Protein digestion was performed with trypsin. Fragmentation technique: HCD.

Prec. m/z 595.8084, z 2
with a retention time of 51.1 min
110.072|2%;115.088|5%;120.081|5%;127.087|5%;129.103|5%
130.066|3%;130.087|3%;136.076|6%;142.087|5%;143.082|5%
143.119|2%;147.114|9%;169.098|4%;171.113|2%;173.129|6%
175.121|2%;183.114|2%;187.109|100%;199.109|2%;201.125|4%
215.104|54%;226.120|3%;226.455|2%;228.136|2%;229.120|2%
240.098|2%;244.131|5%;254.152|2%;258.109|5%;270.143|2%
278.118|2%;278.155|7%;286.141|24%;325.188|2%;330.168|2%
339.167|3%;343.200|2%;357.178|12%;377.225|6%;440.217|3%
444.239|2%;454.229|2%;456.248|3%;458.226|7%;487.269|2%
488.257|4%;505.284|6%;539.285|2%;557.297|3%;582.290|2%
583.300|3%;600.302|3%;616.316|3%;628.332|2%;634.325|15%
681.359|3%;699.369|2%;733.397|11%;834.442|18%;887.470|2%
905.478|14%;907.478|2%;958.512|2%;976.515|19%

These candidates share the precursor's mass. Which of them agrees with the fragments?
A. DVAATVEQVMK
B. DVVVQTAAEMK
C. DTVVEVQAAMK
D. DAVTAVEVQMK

Final answer: A, DVAATVEQVMK. Matched b and y ions: 14 for A, 4 for B, 2 for C and 9 for D.

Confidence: 99%
Identified fragments: 115.09 int AA-CO | 129.10 y1-H2O | 130.09 y1-NH3 | 143.08 int AA | 143.12 int VA-CO | 147.11 y1 | 171.11 int VA | 173.13 int TV-CO | 183.11 int TV-H2O | 187.11 a2 | 201.13 int TV | 215.10 b2 | 226.12 int AAT-H2O | 228.14 int QV | 229.12 int VE | 240.10 int EQ-H2O | 244.13 int AAT | 258.11 int EQ | 278.16 y2 | 286.14 b3 | 330.17 int TVE | 339.17 b4-H2O | 343.20 int VAAT | 357.18 b4 | 377.23 y3 | 440.22 b5-H2O | 444.24 y8-H2O 2+ | 456.25 int VEQV | 458.23 b5 | 487.27 y4-H2O | 488.26 y4-NH3 | 505.28 y4 | 539.29 b6-H2O | 557.30 b6 | 616.32 y5-H2O | 634.33 y5 | 733.40 y6 | 834.44 y7 | 887.47 y8-H2O | 905.48 y8 | 958.51 y9-H2O | 976.52 y9